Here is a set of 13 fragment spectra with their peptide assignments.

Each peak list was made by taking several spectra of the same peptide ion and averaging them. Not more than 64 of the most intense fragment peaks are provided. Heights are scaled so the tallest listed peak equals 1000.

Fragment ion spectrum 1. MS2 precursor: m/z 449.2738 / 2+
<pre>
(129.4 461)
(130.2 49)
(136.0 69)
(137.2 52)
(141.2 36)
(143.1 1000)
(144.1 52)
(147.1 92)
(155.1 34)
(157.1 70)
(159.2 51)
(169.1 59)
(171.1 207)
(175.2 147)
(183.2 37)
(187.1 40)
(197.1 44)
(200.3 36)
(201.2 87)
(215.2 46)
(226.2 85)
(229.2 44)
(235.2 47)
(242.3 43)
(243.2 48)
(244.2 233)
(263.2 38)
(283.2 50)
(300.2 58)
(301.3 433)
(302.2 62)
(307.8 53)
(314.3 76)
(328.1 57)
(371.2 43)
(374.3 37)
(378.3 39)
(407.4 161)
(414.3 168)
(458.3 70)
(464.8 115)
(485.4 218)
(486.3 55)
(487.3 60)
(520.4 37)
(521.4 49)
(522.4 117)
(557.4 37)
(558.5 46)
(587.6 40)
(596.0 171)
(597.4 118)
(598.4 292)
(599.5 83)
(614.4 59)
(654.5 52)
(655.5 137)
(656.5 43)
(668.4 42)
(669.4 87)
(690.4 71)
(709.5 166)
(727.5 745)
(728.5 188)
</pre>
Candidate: AVELALGPK [near certain, 99%]
Modified residues: none | Intensity explained: 56% | Order not fixed by the main ion series: A1-V2
Fragment ions:
<pre>
(129.4 461) ?
(130.2 49) y1-NH3
(136.0 69) ?
(137.2 52) ?
(141.2 36) ?
(143.1 1000) a2
(144.1 52) ?
(147.1 92) y1
(155.1 34) ?
(157.1 70) ?
(159.2 51) ?
(169.1 59) ?
(171.1 207) b2
(175.2 147) ?
(183.2 37) ?
(187.1 40) ?
(197.1 44) ?
(200.3 36) ?
(201.2 87) ?
(215.2 46) ?
(226.2 85) y2-H2O
(229.2 44) ?
(235.2 47) ?
(242.3 43) ?
(243.2 48) ?
(244.2 233) y2
(263.2 38) ?
(283.2 50) ?
(300.2 58) b3
(301.3 433) y3
(302.2 62) ?
(307.8 53) ?
(314.3 76) ?
(328.1 57) ?
(371.2 43) ?
(374.3 37) ?
(378.3 39) ?
(407.4 161) ?
(414.3 168) y4
(458.3 70) ?
(464.8 115) ?
(485.4 218) y5
(486.3 55) y5 M+1
(487.3 60) ?
(520.4 37) ?
(521.4 49) ?
(522.4 117) ?
(557.4 37) ?
(558.5 46) ?
(587.6 40) ?
(596.0 171) ?
(597.4 118) b6
(598.4 292) y6
(599.5 83) y6 M+1
(614.4 59) ?
(654.5 52) b7
(655.5 137) ?
(656.5 43) ?
(668.4 42) ?
(669.4 87) ?
(690.4 71) ?
(709.5 166) y7-H2O
(727.5 745) y7
(728.5 188) y7 M+1
</pre>

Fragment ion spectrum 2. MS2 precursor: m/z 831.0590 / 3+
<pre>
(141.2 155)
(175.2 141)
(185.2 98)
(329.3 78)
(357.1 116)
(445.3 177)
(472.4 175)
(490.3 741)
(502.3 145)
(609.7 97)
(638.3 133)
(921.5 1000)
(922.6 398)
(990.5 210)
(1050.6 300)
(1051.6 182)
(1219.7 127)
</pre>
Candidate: ADGFVVQTGDPEGPAEGFIDPSTGK [very likely, 90%]
Modified residues: none | Intensity explained: 71% | Order not fixed by the main ion series: A1-V5, V6-D10, P11-E12, P14-E16, G17-K25
Fragment ions:
<pre>
(141.2 155) ?
(175.2 141) ?
(185.2 98) ?
(329.3 78) ?
(357.1 116) ?
(445.3 177) ?
(472.4 175) y5-NH3 or b5-H2O
(490.3 741) b5
(502.3 145) ?
(609.7 97) y12++
(638.3 133) y13++
(921.5 1000) y9
(922.6 398) y9 M+1
(990.5 210) b10
(1050.6 300) y10 or b21++
(1051.6 182) ?
(1219.7 127) ?
</pre>

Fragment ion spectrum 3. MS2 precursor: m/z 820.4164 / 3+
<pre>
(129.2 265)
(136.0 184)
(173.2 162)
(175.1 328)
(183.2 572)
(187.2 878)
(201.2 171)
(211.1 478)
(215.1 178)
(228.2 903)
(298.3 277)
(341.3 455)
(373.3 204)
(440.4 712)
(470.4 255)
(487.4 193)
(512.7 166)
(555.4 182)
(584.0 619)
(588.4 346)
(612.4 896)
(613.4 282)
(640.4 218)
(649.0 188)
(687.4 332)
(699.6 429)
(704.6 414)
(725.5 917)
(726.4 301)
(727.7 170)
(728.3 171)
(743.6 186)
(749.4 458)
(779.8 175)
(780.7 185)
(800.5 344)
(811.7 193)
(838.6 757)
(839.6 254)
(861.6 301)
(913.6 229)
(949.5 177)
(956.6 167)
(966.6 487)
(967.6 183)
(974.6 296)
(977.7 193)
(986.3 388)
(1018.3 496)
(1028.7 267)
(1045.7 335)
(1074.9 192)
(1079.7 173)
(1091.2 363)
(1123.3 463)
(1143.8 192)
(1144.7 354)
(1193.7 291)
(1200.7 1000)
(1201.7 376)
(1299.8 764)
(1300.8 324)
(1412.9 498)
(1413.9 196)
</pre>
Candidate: DVPLSIEM[+15.9949]HDINLQLLGDHQR [near certain, 99%]
Modified residues: oxidation on M8 | Intensity explained: 39% | Order not fixed by the main ion series: D1-V2, I6-I11, H19-Q20
Fragment ions:
<pre>
(129.2 265) ?
(136.0 184) ?
(173.2 162) ?
(175.1 328) y1
(183.2 572) ?
(187.2 878) a2
(201.2 171) ?
(211.1 478) ?
(215.1 178) b2
(228.2 903) ?
(298.3 277) ?
(341.3 455) ?
(373.3 204) ?
(440.4 712) y3
(470.4 255) ?
(487.4 193) ?
(512.7 166) ?
(555.4 182) y4
(584.0 619) ?
(588.4 346) ?
(612.4 896) y5
(613.4 282) y5 M+1
(640.4 218) ?
(649.0 188) ?
(687.4 332) ?
(699.6 429) ?
(704.6 414) ?
(725.5 917) y6
(726.4 301) y6 M+1
(727.7 170) ?
(728.3 171) ?
(743.6 186) ?
(749.4 458) y19+++
(779.8 175) ?
(780.7 185) ?
(800.5 344) ?
(811.7 193) b14++
(838.6 757) y7
(839.6 254) y7 M+1
(861.6 301) ?
(913.6 229) ?
(949.5 177) y8-NH3
(956.6 167) ?
(966.6 487) y8
(967.6 183) y8 M+1
(974.6 296) y16++
(977.7 193) ?
(986.3 388) ?
(1018.3 496) y17++
(1028.7 267) ?
(1045.7 335) ?
(1074.9 192) y18++
(1079.7 173) y9
(1091.2 363) ?
(1123.3 463) y19++
(1143.8 192) ?
(1144.7 354) ?
(1193.7 291) y10
(1200.7 1000) ?
(1201.7 376) ?
(1299.8 764) ?
(1300.8 324) ?
(1412.9 498) ?
(1413.9 196) ?
</pre>

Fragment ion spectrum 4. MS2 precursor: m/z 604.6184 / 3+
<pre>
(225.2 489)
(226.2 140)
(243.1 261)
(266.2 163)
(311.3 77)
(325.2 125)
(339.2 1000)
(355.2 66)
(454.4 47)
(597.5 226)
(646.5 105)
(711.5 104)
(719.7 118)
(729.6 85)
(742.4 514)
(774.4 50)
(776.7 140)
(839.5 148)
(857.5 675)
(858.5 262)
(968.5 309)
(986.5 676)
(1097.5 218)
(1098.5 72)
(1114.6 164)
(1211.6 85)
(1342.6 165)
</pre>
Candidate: EINLNNQEDLEESHK [very likely, 90%]
Modified residues: none | Intensity explained: 78% | Order not fixed by the main ion series: E1-I2, N3-L4, L10-K15
Fragment ions:
<pre>
(225.2 489) b2-H2O
(226.2 140) ?
(243.1 261) b2
(266.2 163) y2-H2O
(311.3 77) ?
(325.2 125) ?
(339.2 1000) b3-H2O
(355.2 66) ?
(454.4 47) ?
(597.5 226) ?
(646.5 105) ?
(711.5 104) ?
(719.7 118) ?
(729.6 85) ?
(742.4 514) y6
(774.4 50) ?
(776.7 140) y13-H2O++ or y13-NH3++
(839.5 148) y7-H2O
(857.5 675) y7
(858.5 262) y7 M+1
(968.5 309) ?
(986.5 676) y8
(1097.5 218) y9-NH3
(1098.5 72) y9-NH3 M+1
(1114.6 164) y9
(1211.6 85) y10-NH3
(1342.6 165) y11
</pre>

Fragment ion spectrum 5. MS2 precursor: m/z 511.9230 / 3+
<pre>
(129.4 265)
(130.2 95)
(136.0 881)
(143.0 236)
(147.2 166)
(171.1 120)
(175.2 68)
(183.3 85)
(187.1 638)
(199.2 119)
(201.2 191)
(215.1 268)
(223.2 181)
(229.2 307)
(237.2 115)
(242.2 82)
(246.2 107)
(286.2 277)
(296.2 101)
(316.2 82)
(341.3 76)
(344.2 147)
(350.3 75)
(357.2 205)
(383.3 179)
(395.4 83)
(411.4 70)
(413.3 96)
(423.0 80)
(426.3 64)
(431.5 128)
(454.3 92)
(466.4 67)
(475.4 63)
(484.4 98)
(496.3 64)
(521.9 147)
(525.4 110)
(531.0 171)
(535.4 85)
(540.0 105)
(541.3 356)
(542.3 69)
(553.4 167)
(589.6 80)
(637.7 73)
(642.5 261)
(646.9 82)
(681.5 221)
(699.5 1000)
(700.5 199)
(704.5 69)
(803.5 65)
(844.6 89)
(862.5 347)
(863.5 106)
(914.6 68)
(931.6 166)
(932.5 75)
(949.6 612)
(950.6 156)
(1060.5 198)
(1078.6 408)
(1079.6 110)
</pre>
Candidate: AGLDVESYGTGTHVK [near certain, 99%]
Modified residues: none | Intensity explained: 57% | Order not fixed by the main ion series: A1-L3
Fragment ions:
<pre>
(129.4 265) ?
(130.2 95) ?
(136.0 881) imm Y
(143.0 236) ?
(147.2 166) y1
(171.1 120) ?
(175.2 68) ?
(183.3 85) ?
(187.1 638) ?
(199.2 119) ?
(201.2 191) ?
(215.1 268) ?
(223.2 181) ?
(229.2 307) ?
(237.2 115) ?
(242.2 82) b3
(246.2 107) y2
(286.2 277) ?
(296.2 101) ?
(316.2 82) ?
(341.3 76) y7-H2O++
(344.2 147) ?
(350.3 75) y7++
(357.2 205) b4
(383.3 179) y3
(395.4 83) ?
(411.4 70) ?
(413.3 96) ?
(423.0 80) y8-H2O++
(426.3 64) ?
(431.5 128) ?
(454.3 92) ?
(466.4 67) ?
(475.4 63) y9++
(484.4 98) y4
(496.3 64) ?
(521.9 147) ?
(525.4 110) ?
(531.0 171) y10-H2O++
(535.4 85) ?
(540.0 105) y10++
(541.3 356) y5
(542.3 69) y5 M+1
(553.4 167) ?
(589.6 80) y11++
(637.7 73) ?
(642.5 261) y6
(646.9 82) y12++
(681.5 221) y7-H2O
(699.5 1000) y7
(700.5 199) y7 M+1
(704.5 69) ?
(803.5 65) ?
(844.6 89) y8-H2O
(862.5 347) y8
(863.5 106) y8 M+1
(914.6 68) ?
(931.6 166) y9-H2O
(932.5 75) ?
(949.6 612) y9
(950.6 156) y9 M+1
(1060.5 198) ?
(1078.6 408) y10
(1079.6 110) y10 M+1
</pre>

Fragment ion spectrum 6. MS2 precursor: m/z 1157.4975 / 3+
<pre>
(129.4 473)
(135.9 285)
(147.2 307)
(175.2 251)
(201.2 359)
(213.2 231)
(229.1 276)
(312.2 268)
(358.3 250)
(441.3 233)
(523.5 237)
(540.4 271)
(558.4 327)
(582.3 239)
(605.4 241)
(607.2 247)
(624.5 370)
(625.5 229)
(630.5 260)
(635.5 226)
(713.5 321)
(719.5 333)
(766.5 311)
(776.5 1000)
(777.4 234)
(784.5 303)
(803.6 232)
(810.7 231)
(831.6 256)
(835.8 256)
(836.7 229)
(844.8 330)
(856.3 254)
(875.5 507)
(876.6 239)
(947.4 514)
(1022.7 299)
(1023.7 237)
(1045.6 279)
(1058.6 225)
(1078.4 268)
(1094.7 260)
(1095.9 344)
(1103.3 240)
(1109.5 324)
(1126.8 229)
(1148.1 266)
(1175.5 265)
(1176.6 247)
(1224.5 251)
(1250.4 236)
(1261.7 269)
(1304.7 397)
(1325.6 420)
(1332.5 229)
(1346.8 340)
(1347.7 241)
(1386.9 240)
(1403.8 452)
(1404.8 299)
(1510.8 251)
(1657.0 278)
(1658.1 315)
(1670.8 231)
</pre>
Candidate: EHDAEMAYVEEVINGIC[+57.0215]NATDSM[+15.9949]VGGGGGDASAK [near certain, 99%]
Modified residues: carbamidomethylation on C17 and oxidation on M23 | Intensity explained: 49% | Order not fixed by the main ion series: E1-E5, V9-E10, I13-G15, N18-A19, G28-A33
Fragment ions:
<pre>
(129.4 473) y1-H2O
(135.9 285) ?
(147.2 307) y1
(175.2 251) ?
(201.2 359) ?
(213.2 231) ?
(229.1 276) ?
(312.2 268) ?
(358.3 250) y4-H2O
(441.3 233) ?
(523.5 237) ?
(540.4 271) ?
(558.4 327) ?
(582.3 239) b5
(605.4 241) y7
(607.2 247) ?
(624.5 370) ?
(625.5 229) ?
(630.5 260) ?
(635.5 226) ?
(713.5 321) b6
(719.5 333) y9
(766.5 311) b7-H2O
(776.5 1000) y10
(777.4 234) y10 M+1
(784.5 303) b7
(803.6 232) ?
(810.7 231) ?
(831.6 256) ?
(835.8 256) ?
(836.7 229) ?
(844.8 330) b15++
(856.3 254) ?
(875.5 507) y11
(876.6 239) y11 M+1
(947.4 514) b8
(1022.7 299) y12
(1023.7 237) y12 M+1
(1045.6 279) ?
(1058.6 225) ?
(1078.4 268) ?
(1094.7 260) ?
(1095.9 344) ?
(1103.3 240) ?
(1109.5 324) y13
(1126.8 229) ?
(1148.1 266) ?
(1175.5 265) b10
(1176.6 247) b10 M+1
(1224.5 251) y14
(1250.4 236) ?
(1261.7 269) ?
(1304.7 397) b11
(1325.6 420) y15
(1332.5 229) ?
(1346.8 340) ?
(1347.7 241) ?
(1386.9 240) ?
(1403.8 452) b12
(1404.8 299) b12 M+1
(1510.8 251) y17
(1657.0 278) ?
(1658.1 315) ?
(1670.8 231) y18
</pre>

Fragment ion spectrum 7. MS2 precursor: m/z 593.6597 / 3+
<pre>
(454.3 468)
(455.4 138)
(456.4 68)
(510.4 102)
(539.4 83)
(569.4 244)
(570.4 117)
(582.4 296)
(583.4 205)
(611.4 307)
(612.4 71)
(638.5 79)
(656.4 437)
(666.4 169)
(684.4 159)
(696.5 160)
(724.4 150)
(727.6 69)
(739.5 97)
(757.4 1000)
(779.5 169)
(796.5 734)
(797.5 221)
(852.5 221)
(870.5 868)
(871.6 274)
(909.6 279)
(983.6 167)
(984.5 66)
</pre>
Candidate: DVKPENLLLTSDGHIK [very likely, 90%]
Modified residues: none | Intensity explained: 74% | Order not fixed by the main ion series: D1-L7, S11-D12, G13-K16
Fragment ions:
<pre>
(454.3 468) y4
(455.4 138) ?
(456.4 68) ?
(510.4 102) ?
(539.4 83) ?
(569.4 244) y5 or b5
(570.4 117) ?
(582.4 296) ?
(583.4 205) ?
(611.4 307) ?
(612.4 71) ?
(638.5 79) y6-H2O
(656.4 437) y6
(666.4 169) b6-NH3
(684.4 159) ?
(696.5 160) ?
(724.4 150) ?
(727.6 69) ?
(739.5 97) y7-H2O
(757.4 1000) y7
(779.5 169) b7-NH3
(796.5 734) b7
(797.5 221) b7 M+1
(852.5 221) y8-H2O
(870.5 868) y8
(871.6 274) y8 M+1
(909.6 279) b8
(983.6 167) y9
(984.5 66) y9 M+1
</pre>

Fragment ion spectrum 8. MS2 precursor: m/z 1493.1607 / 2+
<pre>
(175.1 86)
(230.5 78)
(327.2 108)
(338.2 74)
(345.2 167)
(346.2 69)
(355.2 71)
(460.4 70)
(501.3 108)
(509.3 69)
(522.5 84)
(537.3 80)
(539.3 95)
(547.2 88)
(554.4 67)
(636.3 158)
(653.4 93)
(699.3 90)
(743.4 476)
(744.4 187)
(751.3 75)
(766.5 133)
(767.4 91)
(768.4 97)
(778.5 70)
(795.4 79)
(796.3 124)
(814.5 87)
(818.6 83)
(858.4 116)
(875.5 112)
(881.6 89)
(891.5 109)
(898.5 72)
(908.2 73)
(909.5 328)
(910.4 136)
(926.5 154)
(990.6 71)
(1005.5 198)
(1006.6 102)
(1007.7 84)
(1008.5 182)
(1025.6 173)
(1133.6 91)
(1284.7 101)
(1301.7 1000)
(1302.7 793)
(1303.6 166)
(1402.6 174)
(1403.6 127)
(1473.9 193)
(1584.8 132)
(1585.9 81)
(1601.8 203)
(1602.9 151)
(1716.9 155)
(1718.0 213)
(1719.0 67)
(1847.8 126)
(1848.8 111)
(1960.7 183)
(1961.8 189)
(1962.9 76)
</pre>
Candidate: C[+57.0215]PDGGPDNLVLMDQATPAQFDNQYYR [near certain, 99%]
Modified residues: carbamidomethylation on C1 | Intensity explained: 67% | Order not fixed by the main ion series: C1-D7, N8-L9, P17-A18, N22-Q23
Fragment ions:
<pre>
(175.1 86) y1
(230.5 78) ?
(327.2 108) ?
(338.2 74) y2
(345.2 167) a3
(346.2 69) ?
(355.2 71) b3-H2O
(460.4 70) ?
(501.3 108) y3
(509.3 69) ?
(522.5 84) ?
(537.3 80) ?
(539.3 95) ?
(547.2 88) ?
(554.4 67) ?
(636.3 158) ?
(653.4 93) ?
(699.3 90) b7
(743.4 476) y5
(744.4 187) y5 M+1
(751.3 75) ?
(766.5 133) ?
(767.4 91) ?
(768.4 97) ?
(778.5 70) ?
(795.4 79) b8-H2O
(796.3 124) b8-NH3
(814.5 87) ?
(818.6 83) ?
(858.4 116) y6
(875.5 112) ?
(881.6 89) ?
(891.5 109) ?
(898.5 72) a9
(908.2 73) ?
(909.5 328) b9-NH3
(910.4 136) b9-NH3 M+1
(926.5 154) b9
(990.6 71) ?
(1005.5 198) y7
(1006.6 102) y7 M+1
(1007.7 84) ?
(1008.5 182) b10-NH3
(1025.6 173) b10
(1133.6 91) y8
(1284.7 101) y10-NH3
(1301.7 1000) y10
(1302.7 793) y10 M+1
(1303.6 166) ?
(1402.6 174) y11
(1403.6 127) y11 M+1
(1473.9 193) y12
(1584.8 132) y13-NH3
(1585.9 81) y13-NH3 M+1
(1601.8 203) y13
(1602.9 151) y13 M+1
(1716.9 155) y14
(1718.0 213) ?
(1719.0 67) ?
(1847.8 126) y15
(1848.8 111) y15 M+1
(1960.7 183) ?
(1961.8 189) ?
(1962.9 76) ?
</pre>

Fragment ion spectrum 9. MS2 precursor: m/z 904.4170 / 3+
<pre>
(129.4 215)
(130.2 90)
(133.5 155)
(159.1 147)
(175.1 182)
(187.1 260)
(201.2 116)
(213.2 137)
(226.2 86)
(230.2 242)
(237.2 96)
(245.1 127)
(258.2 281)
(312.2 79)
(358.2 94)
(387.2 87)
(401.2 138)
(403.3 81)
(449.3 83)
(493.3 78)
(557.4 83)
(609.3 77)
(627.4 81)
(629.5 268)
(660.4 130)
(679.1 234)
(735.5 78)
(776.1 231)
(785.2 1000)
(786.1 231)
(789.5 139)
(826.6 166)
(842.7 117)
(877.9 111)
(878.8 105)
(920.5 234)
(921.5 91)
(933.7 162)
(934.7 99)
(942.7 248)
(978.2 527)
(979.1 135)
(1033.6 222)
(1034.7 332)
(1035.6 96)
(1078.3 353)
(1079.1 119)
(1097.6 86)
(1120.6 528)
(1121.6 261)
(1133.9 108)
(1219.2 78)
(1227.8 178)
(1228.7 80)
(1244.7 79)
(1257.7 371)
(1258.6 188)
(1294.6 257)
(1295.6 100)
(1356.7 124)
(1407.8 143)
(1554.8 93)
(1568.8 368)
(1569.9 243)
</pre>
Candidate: AWGNQSLAEADPDVHSLMEQELDR [near certain, 99%]
Modified residues: none | Intensity explained: 67% | Order not fixed by the main ion series: A1-W2, G3-Q5, P12-D13, Q20-E21, L22-D23
Fragment ions:
<pre>
(129.4 215) ?
(130.2 90) ?
(133.5 155) ?
(159.1 147) imm W
(175.1 182) y1
(187.1 260) ?
(201.2 116) ?
(213.2 137) ?
(226.2 86) ?
(230.2 242) a2
(237.2 96) ?
(245.1 127) ?
(258.2 281) b2
(312.2 79) ?
(358.2 94) ?
(387.2 87) ?
(401.2 138) a4
(403.3 81) y3
(449.3 83) ?
(493.3 78) ?
(557.4 83) b5
(609.3 77) ?
(627.4 81) b6-NH3
(629.5 268) y10++
(660.4 130) y5
(679.1 234) y11++
(735.5 78) ?
(776.1 231) y13-H2O++
(785.2 1000) y13++
(786.1 231) ?
(789.5 139) y6
(826.6 166) ?
(842.7 117) y14++
(877.9 111) y15++
(878.8 105) ?
(920.5 234) y7
(921.5 91) y7 M+1
(933.7 162) y16-H2O++
(934.7 99) ?
(942.7 248) y16++
(978.2 527) y17++
(979.1 135) ?
(1033.6 222) y8
(1034.7 332) y18++
(1035.6 96) ?
(1078.3 353) y19++
(1079.1 119) ?
(1097.6 86) ?
(1120.6 528) y9
(1121.6 261) y9 M+1
(1133.9 108) ?
(1219.2 78) ?
(1227.8 178) y22++
(1228.7 80) ?
(1244.7 79) ?
(1257.7 371) y10
(1258.6 188) y10 M+1
(1294.6 257) ?
(1295.6 100) ?
(1356.7 124) y11
(1407.8 143) ?
(1554.8 93) ?
(1568.8 368) y13
(1569.9 243) y13 M+1
</pre>

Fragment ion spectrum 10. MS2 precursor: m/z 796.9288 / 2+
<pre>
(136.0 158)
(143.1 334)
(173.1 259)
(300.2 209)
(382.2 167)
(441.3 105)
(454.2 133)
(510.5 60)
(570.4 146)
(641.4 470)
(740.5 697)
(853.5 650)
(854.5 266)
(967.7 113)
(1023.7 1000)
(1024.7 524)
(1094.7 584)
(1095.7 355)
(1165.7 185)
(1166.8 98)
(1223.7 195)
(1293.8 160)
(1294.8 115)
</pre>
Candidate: AVEAGAAGLIVSNHGAR [very likely, 90%]
Modified residues: none | Intensity explained: 83% | Order not fixed by the main ion series: A1-E3, A4-G5, G8-L9, I10-V11, S12-R17
Fragment ions:
<pre>
(136.0 158) ?
(143.1 334) a2
(173.1 259) ?
(300.2 209) b3
(382.2 167) ?
(441.3 105) ?
(454.2 133) ?
(510.5 60) ?
(570.4 146) b7
(641.4 470) y6
(740.5 697) y7 or b9
(853.5 650) y8
(854.5 266) y8 M+1
(967.7 113) ?
(1023.7 1000) y10
(1024.7 524) y10 M+1
(1094.7 584) y11
(1095.7 355) y11 M+1
(1165.7 185) y12
(1166.8 98) y12 M+1
(1223.7 195) ?
(1293.8 160) y14
(1294.8 115) y14 M+1
</pre>

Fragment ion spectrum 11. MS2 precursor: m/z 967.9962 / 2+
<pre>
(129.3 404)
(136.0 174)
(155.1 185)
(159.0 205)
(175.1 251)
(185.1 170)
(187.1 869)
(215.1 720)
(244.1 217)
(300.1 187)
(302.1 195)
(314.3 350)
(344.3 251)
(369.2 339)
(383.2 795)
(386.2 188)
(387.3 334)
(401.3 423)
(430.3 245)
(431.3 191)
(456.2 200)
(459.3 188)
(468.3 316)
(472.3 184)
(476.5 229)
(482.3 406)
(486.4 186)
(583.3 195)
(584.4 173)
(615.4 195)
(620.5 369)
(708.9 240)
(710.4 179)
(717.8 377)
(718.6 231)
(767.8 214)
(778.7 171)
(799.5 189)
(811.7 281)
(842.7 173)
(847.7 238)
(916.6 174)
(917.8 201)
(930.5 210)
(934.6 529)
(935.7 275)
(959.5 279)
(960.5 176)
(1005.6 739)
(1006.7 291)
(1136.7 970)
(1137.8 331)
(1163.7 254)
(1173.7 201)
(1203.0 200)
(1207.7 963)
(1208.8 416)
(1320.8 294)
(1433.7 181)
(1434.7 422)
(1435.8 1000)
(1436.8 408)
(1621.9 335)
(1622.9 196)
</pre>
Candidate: DVVSVDLAMASNLGSSNKK [near certain, 99%]
Modified residues: none | Intensity explained: 62% | Order not fixed by the main ion series: D1-V2, N12-L13, G14-S15, S16-K19
Fragment ions:
<pre>
(129.3 404) ?
(136.0 174) ?
(155.1 185) ?
(159.0 205) ?
(175.1 251) ?
(185.1 170) ?
(187.1 869) a2
(215.1 720) b2
(244.1 217) ?
(300.1 187) ?
(302.1 195) ?
(314.3 350) b3
(344.3 251) ?
(369.2 339) ?
(383.2 795) b4-H2O
(386.2 188) ?
(387.3 334) ?
(401.3 423) b4
(430.3 245) ?
(431.3 191) ?
(456.2 200) ?
(459.3 188) y4-NH3
(468.3 316) ?
(472.3 184) a5
(476.5 229) y4
(482.3 406) b5-H2O
(486.4 186) ?
(583.3 195) ?
(584.4 173) ?
(615.4 195) b6
(620.5 369) y6
(708.9 240) ?
(710.4 179) b7-H2O
(717.8 377) ?
(718.6 231) ?
(767.8 214) ?
(778.7 171) ?
(799.5 189) b8
(811.7 281) y16++
(842.7 173) ?
(847.7 238) y8
(916.6 174) y9-H2O
(917.8 201) ?
(930.5 210) b9
(934.6 529) y9
(935.7 275) y9 M+1
(959.5 279) ?
(960.5 176) ?
(1005.6 739) y10
(1006.7 291) y10 M+1
(1136.7 970) y11
(1137.8 331) y11 M+1
(1163.7 254) ?
(1173.7 201) ?
(1203.0 200) ?
(1207.7 963) y12
(1208.8 416) y12 M+1
(1320.8 294) y13
(1433.7 181) ?
(1434.7 422) ?
(1435.8 1000) y14
(1436.8 408) y14 M+1
(1621.9 335) y16
(1622.9 196) y16 M+1
</pre>

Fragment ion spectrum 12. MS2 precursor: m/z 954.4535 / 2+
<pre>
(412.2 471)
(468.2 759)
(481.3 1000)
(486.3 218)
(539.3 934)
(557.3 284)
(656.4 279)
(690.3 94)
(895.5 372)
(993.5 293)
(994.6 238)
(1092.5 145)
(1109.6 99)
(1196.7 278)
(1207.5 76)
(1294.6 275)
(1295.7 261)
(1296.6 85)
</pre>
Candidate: ATLASAVSDVGVEEPS[+79.9663]PAK [very likely, 90%]
Modified residues: phosphorylation on S16 | Intensity explained: 43% | Order not fixed by the main ion series: A1-V7, G11-K19
Fragment ions:
<pre>
(412.2 471) ?
(468.2 759) ?
(481.3 1000) y5-H3PO4
(486.3 218) ?
(539.3 934) ?
(557.3 284) ?
(656.4 279) ?
(690.3 94) y6-H2O
(895.5 372) y9-H3PO4
(993.5 293) y9
(994.6 238) ?
(1092.5 145) y10
(1109.6 99) y11-H3PO4
(1196.7 278) y12-H3PO4
(1207.5 76) y11
(1294.6 275) y12
(1295.7 261) ?
(1296.6 85) ?
</pre>

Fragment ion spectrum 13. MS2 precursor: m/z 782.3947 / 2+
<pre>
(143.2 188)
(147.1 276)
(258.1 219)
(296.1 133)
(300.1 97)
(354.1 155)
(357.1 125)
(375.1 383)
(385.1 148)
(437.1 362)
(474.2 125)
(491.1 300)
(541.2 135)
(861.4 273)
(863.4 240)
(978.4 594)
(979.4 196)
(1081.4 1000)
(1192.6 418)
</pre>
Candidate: EEITIDDM[+15.9949]LIVEK [very likely, 90%]
Modified residues: oxidation on M8 | Intensity explained: 49% | Order not fixed by the main ion series: E1-I3, T4-I5, D7-I10, V11-E12
Fragment ions:
<pre>
(143.2 188) ?
(147.1 276) y1
(258.1 219) y2-H2O
(296.1 133) ?
(300.1 97) ?
(354.1 155) b3-H2O
(357.1 125) y3-H2O
(375.1 383) y3
(385.1 148) ?
(437.1 362) ?
(474.2 125) ?
(491.1 300) ?
(541.2 135) ?
(861.4 273) ?
(863.4 240) y7
(978.4 594) y8
(979.4 196) y8 M+1
(1081.4 1000) ?
(1192.6 418) y10
</pre>

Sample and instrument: Organism(s): Zea mays. Tandem mass spectra were obtained by HCD. Fragment m/z values are accurate only to about 0.5.